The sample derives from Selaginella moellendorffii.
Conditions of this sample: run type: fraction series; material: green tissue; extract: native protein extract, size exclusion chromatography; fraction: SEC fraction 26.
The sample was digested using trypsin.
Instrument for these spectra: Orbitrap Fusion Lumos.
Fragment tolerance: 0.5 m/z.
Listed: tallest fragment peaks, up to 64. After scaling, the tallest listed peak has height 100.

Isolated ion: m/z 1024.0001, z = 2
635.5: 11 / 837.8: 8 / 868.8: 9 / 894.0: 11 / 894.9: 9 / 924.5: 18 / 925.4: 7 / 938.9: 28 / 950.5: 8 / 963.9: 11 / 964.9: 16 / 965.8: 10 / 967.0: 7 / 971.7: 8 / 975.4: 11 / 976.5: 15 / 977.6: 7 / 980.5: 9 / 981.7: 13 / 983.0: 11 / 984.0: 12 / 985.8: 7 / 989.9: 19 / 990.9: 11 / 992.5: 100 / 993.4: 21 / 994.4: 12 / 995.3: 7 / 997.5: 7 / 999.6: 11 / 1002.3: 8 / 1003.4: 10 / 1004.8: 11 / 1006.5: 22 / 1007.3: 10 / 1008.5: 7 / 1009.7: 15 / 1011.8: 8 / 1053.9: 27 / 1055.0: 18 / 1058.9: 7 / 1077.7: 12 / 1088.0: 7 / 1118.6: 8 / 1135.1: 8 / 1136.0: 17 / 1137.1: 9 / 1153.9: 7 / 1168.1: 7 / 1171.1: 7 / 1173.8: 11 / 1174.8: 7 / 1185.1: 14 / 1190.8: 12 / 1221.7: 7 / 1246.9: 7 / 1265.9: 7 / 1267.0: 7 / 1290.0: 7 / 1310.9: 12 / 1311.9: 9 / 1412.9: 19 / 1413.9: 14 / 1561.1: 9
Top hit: LFILSYHDEFM(ox)PYLDK
Estimated probability: 90%
Lower-ranked matches: -
Formula: C98H139N19O27S | Monoisotopic mass: 2045.9809 Da | Mass error: +2.3 ppm | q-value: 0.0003 | Neutral mass: 2045.986 Da
Fragment assignments: 989.9 [b8], 1412.9 [b11], 1413.9 [b11 13C], 1310.9 [y10], 990.9 [b8 13C], 635.5 [y5], 1173.8 [y9], 1311.9 [y10 13C], 1561.1 [y12], 837.8 [y13 2+], 971.7 [b8-H2O], 1174.8 [y9 13C], 1265.9 [b10], 1058.9 [y8]